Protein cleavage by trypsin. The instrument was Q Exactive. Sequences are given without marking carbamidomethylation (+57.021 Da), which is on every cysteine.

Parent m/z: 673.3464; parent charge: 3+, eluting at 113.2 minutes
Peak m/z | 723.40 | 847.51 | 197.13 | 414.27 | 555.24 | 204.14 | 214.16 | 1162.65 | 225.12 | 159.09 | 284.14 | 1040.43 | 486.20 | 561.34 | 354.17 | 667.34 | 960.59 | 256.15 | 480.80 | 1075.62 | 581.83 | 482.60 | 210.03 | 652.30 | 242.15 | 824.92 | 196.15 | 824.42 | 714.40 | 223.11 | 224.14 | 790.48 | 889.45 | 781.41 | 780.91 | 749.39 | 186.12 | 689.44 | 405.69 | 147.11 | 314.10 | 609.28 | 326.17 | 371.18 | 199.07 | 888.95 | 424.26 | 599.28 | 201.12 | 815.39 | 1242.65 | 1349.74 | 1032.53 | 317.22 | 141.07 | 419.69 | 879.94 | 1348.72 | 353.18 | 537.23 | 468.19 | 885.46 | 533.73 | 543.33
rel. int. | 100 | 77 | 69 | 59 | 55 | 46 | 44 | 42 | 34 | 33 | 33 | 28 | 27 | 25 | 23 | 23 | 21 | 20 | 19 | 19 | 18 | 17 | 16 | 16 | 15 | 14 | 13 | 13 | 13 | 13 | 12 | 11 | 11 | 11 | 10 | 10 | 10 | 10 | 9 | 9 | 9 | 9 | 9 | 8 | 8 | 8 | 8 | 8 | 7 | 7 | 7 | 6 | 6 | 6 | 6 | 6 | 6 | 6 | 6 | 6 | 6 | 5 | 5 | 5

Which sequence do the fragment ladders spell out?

The 3+ precursor ion, m/z 673.3464, has neutral mass 2017.017 Da.

y ladder from the C-terminus, baseline water + proton = 19.018:
y1 147.11: +128.09 = K
y2 204.14: +57.03 = G
y3 317.22: +113.08 = L/I
y4 414.27: +97.05 = P
y5 561.34: +147.07 = F
y6 689.44: +128.10 = K
y7 790.48: +101.04 = T
y8 847.51: +57.03 = G
y9 960.59: +113.08 = L/I
y10 1075.62: +115.03 = D
y11 1162.65: +87.03 = S
y12 1348.72: +186.07 = W
Last y ion to MH+: 669.30 = an unread stretch

From these steps alone: [669.30 Da]WSDLGTKFPLGK. L = Leu or Ile.

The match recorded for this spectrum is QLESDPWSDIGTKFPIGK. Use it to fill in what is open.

669.30 Da is QLESDP, whose residues add up to 669.297.
The whole peptide comes to 2017.016 Da, against 2017.017 measured.

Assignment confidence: confident
Peak assignments: 723.40: y13 2+; 847.51: y8; 414.27: y4; 555.24: b5-H2O; 204.14: y2; 214.16: a2; 1162.65: y11; 225.12: b2-NH3; 159.09: immonium W; 284.14: int(PW); 1040.43: b9-H2O; 486.20: int(SDPW); 561.34: y5; 354.17: b3-NH3; 667.34: p-H2O 3+; 960.59: y9; 256.15: int(PW-CO); 480.80: y9 2+; 1075.62: y10; 581.83: y11 2+; 652.30: b6-H2O; 242.15: b2; 824.92: y15 2+ isotope; 824.42: y15 2+; 714.40: y13-H2O 2+; 224.14: b2-H2O; 790.48: y7; 889.45: y16 2+ isotope; 781.41: y14 2+ isotope; 780.91: y14 2+; 186.12: y2-H2O; 689.44: y6; 147.11: y1; 888.95: y16 2+; 424.26: y8 2+; 599.28: int(PWSDI); 1349.74: y12 isotope; 317.22: y3; 879.94: y16-H2O 2+; 1348.72: y12; 353.18: b3-H2O